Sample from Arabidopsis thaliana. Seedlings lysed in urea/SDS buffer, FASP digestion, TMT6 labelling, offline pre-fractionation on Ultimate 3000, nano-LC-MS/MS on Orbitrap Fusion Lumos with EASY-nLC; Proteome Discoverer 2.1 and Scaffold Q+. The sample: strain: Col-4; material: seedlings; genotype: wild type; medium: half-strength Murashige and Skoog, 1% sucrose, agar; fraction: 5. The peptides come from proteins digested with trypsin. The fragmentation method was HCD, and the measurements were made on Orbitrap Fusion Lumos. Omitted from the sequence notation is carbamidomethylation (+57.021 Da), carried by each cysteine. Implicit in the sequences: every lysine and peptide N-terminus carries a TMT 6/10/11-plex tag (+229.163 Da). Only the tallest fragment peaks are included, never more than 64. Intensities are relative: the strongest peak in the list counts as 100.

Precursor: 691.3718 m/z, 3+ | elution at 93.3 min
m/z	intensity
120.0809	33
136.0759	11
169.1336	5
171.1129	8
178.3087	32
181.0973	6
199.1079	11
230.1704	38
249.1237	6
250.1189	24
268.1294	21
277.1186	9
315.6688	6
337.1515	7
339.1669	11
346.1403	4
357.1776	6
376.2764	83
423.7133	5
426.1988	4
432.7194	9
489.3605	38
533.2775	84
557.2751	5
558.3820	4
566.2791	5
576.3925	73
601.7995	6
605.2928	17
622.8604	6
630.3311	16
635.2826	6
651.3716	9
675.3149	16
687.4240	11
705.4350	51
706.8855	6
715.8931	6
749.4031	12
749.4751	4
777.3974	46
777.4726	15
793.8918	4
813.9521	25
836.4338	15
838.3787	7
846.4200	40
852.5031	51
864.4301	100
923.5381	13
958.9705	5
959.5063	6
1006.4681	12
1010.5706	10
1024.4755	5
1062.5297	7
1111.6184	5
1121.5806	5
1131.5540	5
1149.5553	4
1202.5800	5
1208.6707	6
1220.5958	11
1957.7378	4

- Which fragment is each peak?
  {"y_1": 376.28, "y_2": 489.36, "y_3": 576.39, "y_4": 705.44, "y_5": 852.50, "y_6": 923.54, "y_7": 1010.57, "y_8": 1111.62, "y_9": 1208.67, "b_3": 533.28, "b_4": 630.33, "b_5": 777.40, "b_6": 864.43, "b_8": 1062.53, "b_9": 1149.56, "b_10": 1220.60, "y_3-H2O": 558.38, "y_4-H2O": 687.42, "b_6-H2O": 846.42, "b_9-H2O": 1131.55, "b_10-H2O": 1202.58, "a_5": 749.40, "a_6": 836.43, "int PT-CO": 171.11, "int PT-H2O": 181.10, "int PT": 199.11, "int FE-CO": 249.12, "int FE": 277.12, "int PTSA": 357.18, "immonium F": 120.08, "whole tag": 230.17}

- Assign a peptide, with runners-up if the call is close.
  STDPFSPTSAFESLK
Posterior probability: 0.99

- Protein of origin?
  Nudix hydrolase 19, chloroplastic (NUDT19, Q94A82), residues 57 to 71; the same sequence is also encoded elsewhere (other genes: 2).

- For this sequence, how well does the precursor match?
  With a calculated m/z of 691.3699, the error comes to +2.7 ppm.